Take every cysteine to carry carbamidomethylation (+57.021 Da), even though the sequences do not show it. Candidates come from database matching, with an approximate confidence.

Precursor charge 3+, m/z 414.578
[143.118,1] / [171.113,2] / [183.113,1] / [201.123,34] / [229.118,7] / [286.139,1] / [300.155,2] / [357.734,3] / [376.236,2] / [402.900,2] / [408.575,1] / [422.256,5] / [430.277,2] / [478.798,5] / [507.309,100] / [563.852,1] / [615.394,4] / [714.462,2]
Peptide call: DLGLEVGKLAAR
Match confidence: 0.99
PTMs: none
Monoisotopic mass: 1240.7139 Da
Matched intensity: 98%
Bonds covered: 7 of 11
Stretches of unproven order: G7-K8, L9-R12
Interpreted peaks:
y4 430.277
y6 615.394
y7 714.462
y7(2+) 357.734
y8(2+) 422.256
y9(2+) 478.798
y10(2+) 507.309
y11(2+) 563.852
y11(3+) 376.236
b2 229.118
b3 286.139
a2 201.123
parent-H2O(3+) 408.575
internal LG-CO 143.118
internal LG 171.113
internal GLE 300.155

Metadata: Sample details: run type: standard. The data were collected using HCD fragmentation. Origin: chemical peptide synthesis.